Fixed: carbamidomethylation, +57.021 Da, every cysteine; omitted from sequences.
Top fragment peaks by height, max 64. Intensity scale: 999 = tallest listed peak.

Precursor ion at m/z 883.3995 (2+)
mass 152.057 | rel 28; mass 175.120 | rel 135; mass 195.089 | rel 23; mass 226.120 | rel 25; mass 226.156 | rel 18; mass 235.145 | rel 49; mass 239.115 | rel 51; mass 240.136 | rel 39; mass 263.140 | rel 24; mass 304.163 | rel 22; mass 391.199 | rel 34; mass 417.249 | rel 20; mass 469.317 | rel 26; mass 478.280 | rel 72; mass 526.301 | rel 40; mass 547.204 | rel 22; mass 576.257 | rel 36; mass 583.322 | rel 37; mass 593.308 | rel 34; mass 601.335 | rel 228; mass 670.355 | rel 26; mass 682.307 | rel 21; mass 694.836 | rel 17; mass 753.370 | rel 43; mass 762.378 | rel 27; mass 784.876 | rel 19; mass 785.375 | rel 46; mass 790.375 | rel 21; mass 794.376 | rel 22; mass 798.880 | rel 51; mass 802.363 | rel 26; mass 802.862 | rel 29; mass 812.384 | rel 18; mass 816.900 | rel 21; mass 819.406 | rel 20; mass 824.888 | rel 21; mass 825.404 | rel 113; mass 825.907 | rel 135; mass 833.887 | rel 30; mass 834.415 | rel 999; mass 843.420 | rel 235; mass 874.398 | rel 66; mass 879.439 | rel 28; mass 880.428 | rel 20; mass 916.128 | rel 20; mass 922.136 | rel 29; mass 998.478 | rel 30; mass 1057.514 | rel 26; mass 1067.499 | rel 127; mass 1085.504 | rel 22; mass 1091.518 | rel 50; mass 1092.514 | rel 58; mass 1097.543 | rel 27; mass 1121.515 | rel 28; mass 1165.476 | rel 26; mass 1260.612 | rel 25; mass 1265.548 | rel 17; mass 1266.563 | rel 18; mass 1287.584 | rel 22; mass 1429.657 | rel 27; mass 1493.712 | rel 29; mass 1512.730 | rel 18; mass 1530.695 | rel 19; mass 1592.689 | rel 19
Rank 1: VYQYSNSRS[+79.9663]PSLER
Assignment confidence: very likely
PTMs: phosphorylation on S9 | Molecular formula: C72H113N22O28P | Calculated mass: 1764.7832 Da | Mass error: +0.7 ppm | Share of listed intensity explained: 51% | Residues whose order the peaks leave open: V1-Y2, Y4-R8, P10-S11
Assigned peaks: y1+ (175.120), a2+ (235.145), b2+ (263.140), y2+ (304.163), b3+ (391.199), y3+ (417.249), y5-H2O+ (583.322), y5+ (601.335), y6-H3PO4+ (670.355), y13-H3PO4++ (784.876), precursor-H3PO4++ (834.415), precursor-H2O++ (874.398), b8+ (998.478), b9-H3PO4+ (1067.499), b9+ (1165.476), b13-H3PO4+ (1493.712)

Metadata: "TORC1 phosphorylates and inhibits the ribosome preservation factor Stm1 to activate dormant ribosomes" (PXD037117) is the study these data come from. The study covers Saccharomyces cerevisiae and Homo sapiens. Recorded for this sample: extract: phosphopeptides (Fe(III)-IMAC enrichment). Source instrument: Orbitrap Fusion Lumos.